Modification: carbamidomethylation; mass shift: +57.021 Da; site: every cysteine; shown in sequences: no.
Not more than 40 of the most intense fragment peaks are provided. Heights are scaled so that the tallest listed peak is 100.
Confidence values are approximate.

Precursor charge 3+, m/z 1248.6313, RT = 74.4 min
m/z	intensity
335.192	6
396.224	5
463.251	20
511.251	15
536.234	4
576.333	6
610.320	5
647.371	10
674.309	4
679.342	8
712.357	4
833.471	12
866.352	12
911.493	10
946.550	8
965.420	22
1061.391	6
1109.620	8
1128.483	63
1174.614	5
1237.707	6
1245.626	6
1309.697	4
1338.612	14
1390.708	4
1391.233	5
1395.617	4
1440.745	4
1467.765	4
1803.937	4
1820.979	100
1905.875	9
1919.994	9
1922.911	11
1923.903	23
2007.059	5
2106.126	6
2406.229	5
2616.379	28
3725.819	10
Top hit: KDYEGTGDVYPLGQDVSVPGSLNDKYLSVAIGASTK
Match probability: 0.90
Other candidates: -
Chemical formula: C165H259N41O58
Monoisotopic mass: 3742.8578 Da
Precursor error: +3.8 ppm
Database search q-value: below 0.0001
Protein match: APP protein (app, Q50JB7)
Taxon: Sordaria macrospora
Observed mass: 3742.872 Da
Ion assignments:
335.192	6	y3
396.224	5	int(PLGQ)
463.251	20	y5
511.251	15	int(PLGQD)
536.234	4	b4
576.333	6	y6
610.320	5	int(PLGQDV)
647.371	10	y7
674.309	4	?
679.342	8	?
712.357	4	?
833.471	12	y9
866.352	12	b8
911.493	10	?
946.550	8	y10
965.420	22	b9
1061.391	6	?
1109.620	8	y11
1128.483	63	b10
1174.614	5	?
1237.707	6	y12
1245.626	6	?
1309.697	4	?
1338.612	14	b12
1390.708	4	?
1391.233	5	?
1395.617	4	?
1440.745	4	?
1467.765	4	?
1803.937	4	y18-NH3
1820.979	100	y18
1905.875	9	b18-H2O
1919.994	9	?
1922.911	11	?
1923.903	23	b18
2007.059	5	y20
2106.126	6	y21
2406.229	5	y24
2616.379	28	y26
3725.819	10	?

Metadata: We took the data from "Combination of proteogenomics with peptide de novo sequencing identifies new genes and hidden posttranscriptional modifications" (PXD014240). Material from Sordaria macrospora was analysed. Conditions of this sample: strain: R19027 (wild type); genotype: wild type; genome: PRJNA391581; material: mycelium; time: 7 days; medium: BMM liquid medium; method: trypsin digestion, pH 8. The digest was prepared with trypsin.